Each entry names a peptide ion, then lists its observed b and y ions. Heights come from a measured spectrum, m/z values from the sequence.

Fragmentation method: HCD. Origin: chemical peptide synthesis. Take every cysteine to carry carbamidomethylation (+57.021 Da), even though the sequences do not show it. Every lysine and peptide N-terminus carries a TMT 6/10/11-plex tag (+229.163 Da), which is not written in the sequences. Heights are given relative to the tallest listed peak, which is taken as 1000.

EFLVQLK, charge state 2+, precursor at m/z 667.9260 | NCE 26
picco 359.213: 860 b1
picco 376.276: 780 y1
picco 488.823: 30 y6^2
picco 489.360: 550 y2
picco 506.281: 610 b2
picco 617.418: 1000 y3
picco 619.365: 900 b3
picco 716.487: 840 y4
picco 718.434: 910 b4
picco 829.571: 410 y5
picco 846.492: 530 b5
picco 959.576: 420 b6
picco 976.639: 600 y6

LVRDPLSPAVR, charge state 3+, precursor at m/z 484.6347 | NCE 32
picco 175.119: 180 y1
picco 221.642: 30 y4^2
picco 299.716: 80 b3^2
picco 343.254: 20 b1
picco 345.224: 10 y3
picco 357.229: 1000 b4^2
picco 370.227: 20 y7^2
picco 442.277: 120 y4
picco 462.297: 30 b6^2
picco 505.813: 80 b7^2
picco 529.309: 140 y5
picco 554.340: 10 b8^2
picco 555.325: 20 y10^2
picco 589.858: 240 b9^2
picco 639.393: 110 b10^2
picco 642.393: 30 y6
picco 739.446: 430 y7
picco 854.473: 20 y8
picco 1178.709: 10 b9

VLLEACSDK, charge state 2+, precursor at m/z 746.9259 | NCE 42
picco 329.239: 1000 b1
picco 376.276: 710 y1
picco 442.323: 670 b2
picco 491.303: 80 y2
picco 555.407: 250 b3
picco 578.335: 120 y3
picco 684.449: 240 b4
picco 738.365: 100 y4
picco 755.486: 80 b5
picco 809.402: 130 y5
picco 915.517: 20 b6
picco 938.445: 80 y6
picco 1051.529: 50 y7
picco 1117.576: 30 b8
picco 1164.613: 50 y8

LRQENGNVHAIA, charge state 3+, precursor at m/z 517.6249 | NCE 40
picco 203.139: 20 y2
picco 343.254: 10 b1
picco 378.732: 20 b4^2
picco 435.753: 20 b5^2
picco 464.264: 70 b6^2
picco 521.286: 1000 b7^2
picco 570.820: 280 b8^2
picco 639.349: 20 b9^2
picco 927.521: 10 b6
picco 1041.564: 150 b7
picco 1140.632: 20 b8

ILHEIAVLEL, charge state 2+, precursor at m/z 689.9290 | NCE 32
picco 261.145: 10 y2
picco 374.229: 10 y3
picco 418.266: 250 b5^2
picco 453.784: 1000 b6^2
picco 456.338: 20 b2
picco 503.318: 320 b7^2
picco 559.860: 50 b8^2
picco 593.397: 20 b3
picco 624.382: 40 b9^2
picco 722.440: 50 b4
picco 835.524: 30 b5
picco 906.561: 60 b6
picco 1005.629: 50 b7
picco 1118.714: 10 b8

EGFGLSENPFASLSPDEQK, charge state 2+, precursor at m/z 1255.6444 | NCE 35
picco 359.213: 270 b1
picco 376.276: 360 y1
picco 416.234: 140 b2
picco 504.334: 290 y2
picco 563.303: 250 b3
picco 620.324: 320 b4
picco 633.377: 600 y3
picco 733.408: 360 b5
picco 748.404: 40 y4
picco 820.440: 230 b6
picco 845.457: 1000 y5
picco 932.489: 690 y6
picco 949.483: 480 b7
picco 1045.573: 230 y7
picco 1063.526: 880 b8
picco 1132.605: 450 y8
picco 1160.578: 70 b9
picco 1203.642: 280 y9
picco 1307.647: 220 b10
picco 1350.710: 120 y10
picco 1378.684: 210 b11
picco 1447.763: 550 y11
picco 1465.716: 140 b12
picco 1561.806: 170 y12
picco 1578.800: 90 b13
picco 1665.832: 130 b14
picco 1690.849: 30 y13
picco 1777.881: 70 y14
picco 1877.912: 60 b16
picco 1947.986: 20 y16

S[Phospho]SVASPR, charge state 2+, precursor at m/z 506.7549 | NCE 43
picco 175.119: 1000 y1
picco 272.172: 360 y2
picco 359.204: 110 y3
picco 430.241: 220 y4
picco 583.269: 150 b3
picco 616.341: 150 y6
picco 654.306: 130 b4

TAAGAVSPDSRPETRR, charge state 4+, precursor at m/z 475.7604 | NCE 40
picco 175.119: 480 y1
picco 216.638: 120 y3^2
picco 301.170: 130 y7^3
picco 329.685: 50 y5^2
picco 331.220: 140 y2
picco 371.863: 90 y9^3
picco 400.874: 20 y10^3
picco 402.255: 260 b2
picco 432.268: 20 y3
picco 451.252: 210 y7^2
picco 473.292: 270 b3
picco 500.262: 50 y14^3
picco 508.765: 40 y8^2
picco 530.314: 1000 b4
picco 557.292: 110 y9^2
picco 600.808: 100 y10^2
picco 601.351: 760 b5
picco 658.363: 60 y5
picco 700.419: 80 b6

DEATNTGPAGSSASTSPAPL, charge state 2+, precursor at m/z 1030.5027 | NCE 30
picco 229.155: 1000 y2
picco 300.192: 40 y3
picco 345.197: 40 b1
picco 397.245: 180 y4
picco 474.240: 20 b2
picco 484.277: 60 y5
picco 545.277: 50 b3
picco 646.325: 50 b4
picco 672.356: 10 y7
picco 760.367: 80 b5
picco 861.415: 110 b6
picco 918.437: 110 b7
picco 1086.526: 100 b9
picco 1143.548: 50 b10
picco 1230.580: 50 b11
picco 1317.612: 30 b12
picco 1388.649: 70 b13
picco 1475.681: 40 b14
picco 1576.729: 40 b15
picco 1663.761: 70 b16
picco 1831.851: 50 b18